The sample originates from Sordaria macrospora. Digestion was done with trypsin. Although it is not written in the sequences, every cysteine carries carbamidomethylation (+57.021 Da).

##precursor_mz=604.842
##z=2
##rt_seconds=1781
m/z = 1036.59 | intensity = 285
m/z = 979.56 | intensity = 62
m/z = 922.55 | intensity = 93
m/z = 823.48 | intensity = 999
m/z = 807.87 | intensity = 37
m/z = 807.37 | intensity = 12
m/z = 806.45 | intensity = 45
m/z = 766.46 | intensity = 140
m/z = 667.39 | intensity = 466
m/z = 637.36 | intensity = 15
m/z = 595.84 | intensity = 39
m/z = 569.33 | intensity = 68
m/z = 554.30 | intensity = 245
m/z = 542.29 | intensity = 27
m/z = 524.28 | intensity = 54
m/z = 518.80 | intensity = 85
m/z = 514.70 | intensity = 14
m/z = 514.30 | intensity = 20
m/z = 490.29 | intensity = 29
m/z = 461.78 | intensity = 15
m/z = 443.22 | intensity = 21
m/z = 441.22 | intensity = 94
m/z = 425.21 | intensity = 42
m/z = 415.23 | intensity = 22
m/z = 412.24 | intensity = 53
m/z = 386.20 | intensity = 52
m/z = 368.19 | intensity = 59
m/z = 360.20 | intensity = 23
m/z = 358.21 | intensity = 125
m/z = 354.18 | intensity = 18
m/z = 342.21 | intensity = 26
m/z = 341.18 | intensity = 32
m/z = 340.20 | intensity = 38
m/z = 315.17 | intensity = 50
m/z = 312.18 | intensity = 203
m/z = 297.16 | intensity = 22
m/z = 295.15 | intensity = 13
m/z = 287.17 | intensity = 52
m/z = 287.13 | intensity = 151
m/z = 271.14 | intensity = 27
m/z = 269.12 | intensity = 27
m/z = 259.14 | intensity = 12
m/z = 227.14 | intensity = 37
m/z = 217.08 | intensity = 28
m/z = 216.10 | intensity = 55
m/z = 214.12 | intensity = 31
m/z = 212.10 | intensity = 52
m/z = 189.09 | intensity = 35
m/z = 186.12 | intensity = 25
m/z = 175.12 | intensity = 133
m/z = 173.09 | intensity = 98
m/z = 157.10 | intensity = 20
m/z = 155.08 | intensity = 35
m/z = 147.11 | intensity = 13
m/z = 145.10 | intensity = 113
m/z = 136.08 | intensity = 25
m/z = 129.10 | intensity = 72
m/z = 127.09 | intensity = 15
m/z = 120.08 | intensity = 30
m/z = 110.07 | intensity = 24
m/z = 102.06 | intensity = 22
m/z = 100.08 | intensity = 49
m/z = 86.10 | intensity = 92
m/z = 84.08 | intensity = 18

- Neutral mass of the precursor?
  1207.669 Da. Working: subtract the proton mass 1.00728 from the m/z, then multiply by 2.

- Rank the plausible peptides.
  ATGGVGVILEHR - confident, 99%

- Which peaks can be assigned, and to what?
  L/I immonium 86.10 | E immonium 102.06 | H immonium 110.07 | internal-GV-CO 129.10 | a2 145.10 | b2-H2O 155.08 | internal-GV 157.10 | b2 173.09 | y1 175.12 | b3-H2O 212.10 | internal-GGV 214.12 | internal-TGG 216.10 | a4 259.14 | b4-H2O 269.12 | internal-GGVG 271.14 | b4 287.13 | y2-NH3 295.15 | y2 312.18 | internal-TGGV 315.17 | a5 358.21 | b5-H2O 368.19 | b5 386.20 | y7^2 412.24 | a6 415.23 | b6-H2O 425.21 | y3 441.22 | b6 443.22 | y8^2 461.78 | y9^2 490.29 | a7 514.30 | y10^2 518.80 | b7-H2O 524.28 | b7 542.29 | y4 554.30 | prec-H2O^2 595.84 | b8-H2O 637.36 | y5 667.39 | y6 766.46 | y7-NH3 806.45 | y7 823.48 | y8 922.55 | y9 979.56 | y10 1036.59